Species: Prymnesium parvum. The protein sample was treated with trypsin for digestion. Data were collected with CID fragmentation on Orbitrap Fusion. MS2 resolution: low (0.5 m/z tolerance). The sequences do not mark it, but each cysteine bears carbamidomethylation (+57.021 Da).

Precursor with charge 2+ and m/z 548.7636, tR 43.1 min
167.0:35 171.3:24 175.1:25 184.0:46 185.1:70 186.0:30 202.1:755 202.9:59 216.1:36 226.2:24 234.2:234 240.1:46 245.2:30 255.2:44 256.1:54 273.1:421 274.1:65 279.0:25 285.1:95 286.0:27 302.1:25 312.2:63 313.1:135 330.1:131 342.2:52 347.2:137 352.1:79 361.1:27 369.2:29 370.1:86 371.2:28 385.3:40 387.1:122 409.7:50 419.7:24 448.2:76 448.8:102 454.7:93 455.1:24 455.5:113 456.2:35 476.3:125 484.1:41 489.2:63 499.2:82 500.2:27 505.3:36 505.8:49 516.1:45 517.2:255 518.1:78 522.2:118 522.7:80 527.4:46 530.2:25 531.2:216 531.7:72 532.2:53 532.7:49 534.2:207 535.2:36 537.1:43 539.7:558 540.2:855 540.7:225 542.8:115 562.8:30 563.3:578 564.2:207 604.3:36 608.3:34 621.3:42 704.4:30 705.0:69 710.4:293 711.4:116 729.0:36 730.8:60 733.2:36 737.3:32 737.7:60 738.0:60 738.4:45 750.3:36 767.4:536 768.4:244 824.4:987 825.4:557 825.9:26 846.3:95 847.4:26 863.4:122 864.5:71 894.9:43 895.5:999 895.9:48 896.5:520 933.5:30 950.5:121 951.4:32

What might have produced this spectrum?
SNAGGFSELSK
Posterior probability: 0.99

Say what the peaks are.
234.2,y2
347.2,y3
476.3,y4
563.3,y5
710.4,y6
767.4,y7
824.4,y8
895.5,y9
202.1,b2
273.1,b3
330.1,b4
387.1,b5
534.2,b6
621.3,b7
750.3,b8
863.4,b9
950.5,b10
216.1,y2-H2O
184.0,b2-H2O
185.1,b2-NH3
255.2,b3-H2O
256.1,b3-NH3
312.2,b4-H2O
313.1,b4-NH3
369.2,b5-H2O
370.1,b5-NH3
516.1,b6-H2O
517.2,b6-NH3
604.3,b7-NH3
846.3,b9-NH3
933.5,b10-NH3
245.2,a3
540.2,p-H2O++
371.2,b5-NH3 iso1
518.1,b6-NH3 iso1
535.2,b6 iso1
564.2,y5 iso1
711.4,y6 iso1
768.4,y7 iso1
825.4,y8 iso1
847.4,b9-NH3 iso1
864.5,b9 iso1
951.4,b10 iso1

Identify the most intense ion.
Assignment for m/z 895.5: y9, i.e. the last 9 residues (AGGFSELSK), charge 1+.